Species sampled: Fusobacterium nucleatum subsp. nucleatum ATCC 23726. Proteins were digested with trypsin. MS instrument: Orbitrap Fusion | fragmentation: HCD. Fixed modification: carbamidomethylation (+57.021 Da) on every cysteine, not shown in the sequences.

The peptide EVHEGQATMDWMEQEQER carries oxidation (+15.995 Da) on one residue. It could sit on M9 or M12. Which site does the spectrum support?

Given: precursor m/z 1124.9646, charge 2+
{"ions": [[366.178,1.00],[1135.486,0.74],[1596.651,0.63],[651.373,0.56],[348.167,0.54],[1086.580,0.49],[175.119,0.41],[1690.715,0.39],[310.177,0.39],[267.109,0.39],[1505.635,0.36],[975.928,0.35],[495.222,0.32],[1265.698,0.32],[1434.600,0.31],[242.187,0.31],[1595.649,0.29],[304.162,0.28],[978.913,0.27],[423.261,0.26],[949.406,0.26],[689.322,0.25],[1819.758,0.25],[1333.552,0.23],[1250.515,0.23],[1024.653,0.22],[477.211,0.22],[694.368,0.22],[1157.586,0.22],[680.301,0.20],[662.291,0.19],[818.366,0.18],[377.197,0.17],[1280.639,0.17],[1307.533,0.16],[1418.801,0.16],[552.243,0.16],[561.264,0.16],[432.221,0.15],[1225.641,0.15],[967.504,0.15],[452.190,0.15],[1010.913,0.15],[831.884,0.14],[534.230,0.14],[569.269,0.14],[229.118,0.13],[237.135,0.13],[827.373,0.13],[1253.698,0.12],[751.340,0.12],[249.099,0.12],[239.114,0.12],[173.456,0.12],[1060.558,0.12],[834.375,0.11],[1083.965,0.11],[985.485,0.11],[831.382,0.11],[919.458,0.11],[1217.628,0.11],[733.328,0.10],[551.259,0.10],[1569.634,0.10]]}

M9 fits y7 at 949.406, y8 at 1135.486 and y9 at 1250.515; the alternative, M12, fails to. The answer is M9, corresponding to EVHEGQATM[Oxidation]DWMEQEQER.

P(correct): 99%
Fragment annotation: y1 (175.119), b2 (229.118), y2 (304.162), b3-H2O (348.167), b3 (366.178), y3 (432.221), internal HEGQ (452.190), b4-H2O (477.211), b4 (495.222), b5-H2O (534.230), b5 (552.243), y4 (561.264), b6-H2O (662.291), b6 (680.301), y5 (689.322), b7-H2O (733.328), b7 (751.340), y6 (818.366), b8-H2O (834.375), y7 (949.406), y16-CH4SO++ (978.913), y16++ (1010.913), y8 (1135.486), y9 (1250.515), y10-CH4SO (1333.552), y11-CH4SO (1434.600), y12-CH4SO (1505.635), y12 (1569.634), y14-CH4SO (1690.715), y15-CH4SO (1819.758)